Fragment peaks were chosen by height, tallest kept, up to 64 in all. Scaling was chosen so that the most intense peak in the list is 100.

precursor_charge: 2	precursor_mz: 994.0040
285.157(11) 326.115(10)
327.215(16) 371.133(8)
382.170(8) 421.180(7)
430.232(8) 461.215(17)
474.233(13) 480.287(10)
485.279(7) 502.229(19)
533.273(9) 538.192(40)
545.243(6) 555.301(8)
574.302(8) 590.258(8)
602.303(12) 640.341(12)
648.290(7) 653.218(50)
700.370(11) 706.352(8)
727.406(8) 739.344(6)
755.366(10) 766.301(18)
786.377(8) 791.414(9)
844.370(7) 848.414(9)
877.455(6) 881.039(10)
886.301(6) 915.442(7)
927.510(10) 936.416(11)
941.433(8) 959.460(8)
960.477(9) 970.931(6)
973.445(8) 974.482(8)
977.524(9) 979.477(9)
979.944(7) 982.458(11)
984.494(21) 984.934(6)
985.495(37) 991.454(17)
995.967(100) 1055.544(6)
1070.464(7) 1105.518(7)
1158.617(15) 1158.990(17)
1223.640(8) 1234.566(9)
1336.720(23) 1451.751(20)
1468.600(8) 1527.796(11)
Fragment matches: 461.215 -> y4; 574.302 -> y5; 485.279 -> b4; 877.455 -> y15-H2O(2+); 985.495 -> p-NH3(2+)
Proposed peptides: {"QSIRPEMITEVELPGC[Carbamidomethyl]K": "low, 60%", "anything else": "low, 40%"}
Measured neutral mass: 1985.993 Da

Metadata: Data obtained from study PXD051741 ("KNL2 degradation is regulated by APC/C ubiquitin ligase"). Species sampled: Arabidopsis thaliana. Sample details: extract: IgG bead affinity purification, in-gel tryptic digest. Enzymatic digestion was performed using trypsin. What were the spectra measured on? maXis.